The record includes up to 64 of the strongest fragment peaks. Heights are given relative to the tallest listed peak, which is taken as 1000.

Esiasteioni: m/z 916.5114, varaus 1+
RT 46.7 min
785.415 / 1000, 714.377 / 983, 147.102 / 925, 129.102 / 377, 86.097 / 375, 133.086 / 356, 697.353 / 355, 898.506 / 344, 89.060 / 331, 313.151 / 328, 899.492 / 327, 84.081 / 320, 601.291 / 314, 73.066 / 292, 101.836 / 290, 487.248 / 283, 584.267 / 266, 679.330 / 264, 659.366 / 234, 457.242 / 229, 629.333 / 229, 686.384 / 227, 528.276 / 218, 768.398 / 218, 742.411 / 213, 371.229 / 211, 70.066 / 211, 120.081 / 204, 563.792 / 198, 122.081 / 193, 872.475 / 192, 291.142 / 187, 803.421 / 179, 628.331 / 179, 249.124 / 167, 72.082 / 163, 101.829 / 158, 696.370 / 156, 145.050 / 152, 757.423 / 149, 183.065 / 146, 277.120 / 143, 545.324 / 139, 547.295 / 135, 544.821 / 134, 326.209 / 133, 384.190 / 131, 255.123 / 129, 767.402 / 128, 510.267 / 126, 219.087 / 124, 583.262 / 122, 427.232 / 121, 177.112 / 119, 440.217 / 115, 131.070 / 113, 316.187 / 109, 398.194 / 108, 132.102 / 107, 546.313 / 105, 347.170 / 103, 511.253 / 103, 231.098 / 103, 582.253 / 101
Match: KETGANLAI
Assignment confidence: very high
Mods: none; Chemical formula: C39H69N11O14; Calculated mass: 915.5025 Da; Precursor error: +1.7 ppm; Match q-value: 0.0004; Protein: T-complex protein 1 subunit epsilon (CCT5, P48643); Protein positions: 293-301; Precursor neutral mass: 915.504 Da
Fragment matches:
b(8)	785.415
b(7)	714.377
immonium L/I	86.097
b(7)-NH3	697.353
parent-H2O	898.506
parent-NH3	899.492
immonium K-NH3	84.081
b(6)	601.291
b(5)	487.248
b(6)-NH3	584.267
y(7)	659.366
a(7)	686.384
b(8)-NH3	768.398
b(7)-H2O	696.370
a(8)	757.423
b(8)-H2O	767.402
y(1)	132.102

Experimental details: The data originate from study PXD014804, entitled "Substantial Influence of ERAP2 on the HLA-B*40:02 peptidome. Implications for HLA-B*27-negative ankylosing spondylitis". Biological source: Homo sapiens. Conditions of this sample: strain: HMy2.C1R transfected with HLA-B*40:02; material: B lymphoblastoid cells; extract: HLA class I-bound peptides (W6/32 immunoaffinity, acid elution). Protease digestion: not performed. Which instrument and fragmentation? Q Exactive and HCD.